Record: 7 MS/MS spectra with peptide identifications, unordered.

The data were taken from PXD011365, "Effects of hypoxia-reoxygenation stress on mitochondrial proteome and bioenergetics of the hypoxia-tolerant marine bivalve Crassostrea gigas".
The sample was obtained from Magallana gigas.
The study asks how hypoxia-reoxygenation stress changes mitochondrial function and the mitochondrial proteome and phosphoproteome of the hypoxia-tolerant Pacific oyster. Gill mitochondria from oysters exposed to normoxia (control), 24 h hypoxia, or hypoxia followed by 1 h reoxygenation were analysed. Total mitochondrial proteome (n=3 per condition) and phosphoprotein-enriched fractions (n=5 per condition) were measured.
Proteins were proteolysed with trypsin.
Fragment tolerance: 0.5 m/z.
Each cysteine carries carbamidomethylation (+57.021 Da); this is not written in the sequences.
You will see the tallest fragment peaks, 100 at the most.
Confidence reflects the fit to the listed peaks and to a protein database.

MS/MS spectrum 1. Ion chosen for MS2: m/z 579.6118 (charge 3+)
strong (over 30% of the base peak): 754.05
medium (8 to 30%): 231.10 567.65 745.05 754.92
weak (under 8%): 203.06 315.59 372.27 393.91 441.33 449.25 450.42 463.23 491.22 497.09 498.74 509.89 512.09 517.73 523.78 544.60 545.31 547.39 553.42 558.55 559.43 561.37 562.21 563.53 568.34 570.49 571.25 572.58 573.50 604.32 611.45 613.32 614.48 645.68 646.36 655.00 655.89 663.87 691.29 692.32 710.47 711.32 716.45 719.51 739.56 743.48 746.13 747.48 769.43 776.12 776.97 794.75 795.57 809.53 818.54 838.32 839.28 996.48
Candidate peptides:
1) TESEMAHLFSLSDAAK [0.99]
Fragment ions:
| m/z | ion |
|---|---|
| 203.06 | a2 |
| 231.10 | b2 |
| 567.65 | b10++ |
| 645.68 | y12++ |
| 691.29 | y7 |
| 692.32 | y7 iso1 |
| 710.47 | y13++ |
| 745.05 | y14-H2O++ |
| 754.05 | y14++ |
| 818.54 | y15++ |
| 838.32 | y8 |

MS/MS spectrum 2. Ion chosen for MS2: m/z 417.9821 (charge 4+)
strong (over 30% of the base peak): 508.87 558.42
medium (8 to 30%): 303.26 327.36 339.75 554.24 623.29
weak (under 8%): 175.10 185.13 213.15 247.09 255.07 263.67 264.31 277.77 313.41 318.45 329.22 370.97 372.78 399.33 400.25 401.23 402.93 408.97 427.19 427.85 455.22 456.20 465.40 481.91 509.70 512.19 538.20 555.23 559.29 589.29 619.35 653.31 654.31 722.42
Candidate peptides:
1) KPNDVVYIVHSLER [0.99]
Fragment ions:
| m/z | ion |
|---|---|
| 277.77 | b5++ |
| 327.36 | b6++ |
| 339.75 | y8+++ |
| 372.78 | y9+++ |
| 408.97 | b7++ |
| 455.22 | b4 |
| 456.20 | b4 iso1 |
| 508.87 | y8++ |
| 554.24 | b5 |
| 555.23 | b5 iso1 |
| 558.42 | y9++ |
| 623.29 | y5-H2O |
| 653.31 | b6 |
| 654.31 | b6 iso1 |

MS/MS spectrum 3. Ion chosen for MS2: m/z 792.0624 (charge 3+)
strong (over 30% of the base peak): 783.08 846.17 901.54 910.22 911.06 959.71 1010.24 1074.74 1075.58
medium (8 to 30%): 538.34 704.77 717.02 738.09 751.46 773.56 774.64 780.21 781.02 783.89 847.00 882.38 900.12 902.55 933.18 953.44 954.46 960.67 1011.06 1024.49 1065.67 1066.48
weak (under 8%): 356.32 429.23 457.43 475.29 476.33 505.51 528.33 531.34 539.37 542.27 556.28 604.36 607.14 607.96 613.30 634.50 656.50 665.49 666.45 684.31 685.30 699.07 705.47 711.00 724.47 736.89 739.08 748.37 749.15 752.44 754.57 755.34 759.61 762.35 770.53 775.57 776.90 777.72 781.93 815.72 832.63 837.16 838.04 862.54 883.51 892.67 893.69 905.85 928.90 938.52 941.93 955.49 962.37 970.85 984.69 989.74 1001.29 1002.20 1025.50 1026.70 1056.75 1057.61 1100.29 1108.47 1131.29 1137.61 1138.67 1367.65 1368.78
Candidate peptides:
1) LLETVQDTGNYLQNGLHEMAK [0.90]
Fragment ions:
| m/z | ion |
|---|---|
| 356.32 | b3 |
| 538.34 | b5-H2O |
| 539.37 | b5-H2O iso1 |
| 556.28 | b5 |
| 684.31 | b6 |
| 685.30 | b6 iso1 |
| 717.02 | y19+++ |
| 738.09 | y13++ |
| 846.17 | y15++ |
| 882.38 | y8-NH3 or b8-H2O |
| 910.22 | y16++ |
| 959.71 | y17++ |
| 1010.24 | y18++ |
| 1065.67 | y19-H2O++ |
| 1074.74 | y19++ |

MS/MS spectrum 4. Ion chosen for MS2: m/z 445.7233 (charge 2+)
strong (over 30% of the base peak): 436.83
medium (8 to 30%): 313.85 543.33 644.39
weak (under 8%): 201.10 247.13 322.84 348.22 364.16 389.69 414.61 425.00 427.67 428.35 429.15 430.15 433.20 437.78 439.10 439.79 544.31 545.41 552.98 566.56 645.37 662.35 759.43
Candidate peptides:
1) MDTPATVR [0.90]
Fragment ions:
| m/z | ion |
|---|---|
| 247.13 | b2 |
| 313.85 | y6-H2O++ |
| 322.84 | y6++ |
| 348.22 | b3 |
| 428.35 | y4-H2O |
| 436.83 | prec-H2O++ |
| 543.33 | y5 |
| 544.31 | y5 iso1 |
| 644.39 | y6 |
| 645.37 | y6 iso1 |
| 759.43 | y7 |

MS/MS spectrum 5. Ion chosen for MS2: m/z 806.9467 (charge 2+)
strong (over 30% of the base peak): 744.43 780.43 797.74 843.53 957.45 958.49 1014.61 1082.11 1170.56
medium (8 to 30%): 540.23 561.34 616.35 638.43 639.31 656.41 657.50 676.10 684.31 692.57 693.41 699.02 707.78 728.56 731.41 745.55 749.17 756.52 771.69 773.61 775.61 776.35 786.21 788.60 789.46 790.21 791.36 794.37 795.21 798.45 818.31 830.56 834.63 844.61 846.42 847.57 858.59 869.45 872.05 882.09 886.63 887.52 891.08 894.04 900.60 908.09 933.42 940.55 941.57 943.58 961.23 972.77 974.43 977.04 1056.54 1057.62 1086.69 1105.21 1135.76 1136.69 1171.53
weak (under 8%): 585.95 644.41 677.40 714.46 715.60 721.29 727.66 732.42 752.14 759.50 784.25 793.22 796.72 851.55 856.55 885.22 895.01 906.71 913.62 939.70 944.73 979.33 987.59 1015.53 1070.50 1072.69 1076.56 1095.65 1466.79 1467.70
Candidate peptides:
1) IDTINVNVQDQLLK [0.99]
Fragment ions:
| m/z | ion |
|---|---|
| 540.23 | b5-NH3 |
| 585.95 | y10++ |
| 616.35 | y5 |
| 638.43 | b6-H2O |
| 656.41 | b6 |
| 657.50 | b6 iso1 |
| 744.43 | y6 |
| 745.55 | y6 iso1 |
| 797.74 | prec-H2O++ |
| 843.53 | y7 |
| 844.61 | y7 iso1 |
| 851.55 | b8-H2O |
| 869.45 | b8 |
| 957.45 | y8 |
| 958.49 | y8 iso1 |
| 1056.54 | y9 |
| 1057.62 | y9 iso1 |
| 1095.65 | b10-NH3 |
| 1170.56 | y10 |
| 1171.53 | y10 iso1 |
| 1466.79 | b13 |
| 1467.70 | b13 iso1 |

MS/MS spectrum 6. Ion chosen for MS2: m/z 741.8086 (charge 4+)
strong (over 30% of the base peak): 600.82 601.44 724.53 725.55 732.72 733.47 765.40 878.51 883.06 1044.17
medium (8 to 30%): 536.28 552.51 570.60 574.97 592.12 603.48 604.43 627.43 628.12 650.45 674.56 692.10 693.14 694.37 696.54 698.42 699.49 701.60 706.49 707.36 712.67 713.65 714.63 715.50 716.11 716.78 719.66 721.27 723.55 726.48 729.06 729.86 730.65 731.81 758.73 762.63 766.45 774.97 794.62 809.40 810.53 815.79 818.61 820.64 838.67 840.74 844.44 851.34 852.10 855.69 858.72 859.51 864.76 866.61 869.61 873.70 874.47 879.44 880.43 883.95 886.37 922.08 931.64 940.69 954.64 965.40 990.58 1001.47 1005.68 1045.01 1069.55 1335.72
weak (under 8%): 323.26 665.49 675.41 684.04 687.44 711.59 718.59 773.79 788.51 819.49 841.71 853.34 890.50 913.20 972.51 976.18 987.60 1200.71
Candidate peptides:
1) KPDDWDDEM[Oxidation]DGEWEPPQIDNPEYK [0.90]
Fragment ions:
| m/z | ion |
|---|---|
| 323.26 | b3-H2O |
| 536.28 | y4 |
| 552.51 | y9++ |
| 574.97 | b9++ |
| 600.82 | y10++ |
| 650.45 | y5 |
| 665.49 | y11++ |
| 758.73 | y12++ |
| 765.40 | y6 |
| 766.45 | y6 iso1 |
| 818.61 | b13++ |
| 851.34 | y14++ |
| 878.51 | y7 |
| 879.44 | y7 iso1 |
| 883.06 | b14++ |
| 931.64 | b15++ |
| 1001.47 | b8 |
| 1044.17 | b17++ |
| 1200.71 | y10 |

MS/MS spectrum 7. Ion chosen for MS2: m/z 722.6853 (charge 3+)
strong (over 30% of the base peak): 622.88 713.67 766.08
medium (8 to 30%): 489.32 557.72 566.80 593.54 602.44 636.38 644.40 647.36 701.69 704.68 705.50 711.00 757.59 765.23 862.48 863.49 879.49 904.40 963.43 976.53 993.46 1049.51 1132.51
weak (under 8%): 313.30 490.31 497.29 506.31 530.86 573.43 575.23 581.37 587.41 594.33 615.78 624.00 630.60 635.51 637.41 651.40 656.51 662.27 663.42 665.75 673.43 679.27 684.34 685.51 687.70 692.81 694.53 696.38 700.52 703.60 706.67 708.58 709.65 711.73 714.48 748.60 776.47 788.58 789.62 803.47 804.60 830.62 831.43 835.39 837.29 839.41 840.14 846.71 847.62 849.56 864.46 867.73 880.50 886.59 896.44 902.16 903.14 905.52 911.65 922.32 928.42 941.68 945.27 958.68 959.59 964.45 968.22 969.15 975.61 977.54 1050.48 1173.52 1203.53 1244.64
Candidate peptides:
1) KPGSISDYDPLNNEFGSIGR [0.99]
Fragment ions:
| m/z | ion |
|---|---|
| 489.32 | y5 |
| 490.31 | y5 iso1 |
| 593.54 | y11-H2O++ |
| 602.44 | y11++ |
| 636.38 | y6 |
| 637.41 | y6 iso1 |
| 644.40 | b12++ |
| 701.69 | b13++ |
| 766.08 | b14++ |
| 839.41 | b15++ |
| 862.48 | y8-NH3 |
| 879.49 | y8 |
| 880.50 | y8 iso1 |
| 963.43 | b9 |
| 964.45 | b9 iso1 |
| 976.53 | y9-NH3 |
| 977.54 | y9-NH3 iso1 |
| 993.46 | y9 |
| 1173.52 | b11 |
| 1203.53 | y11 |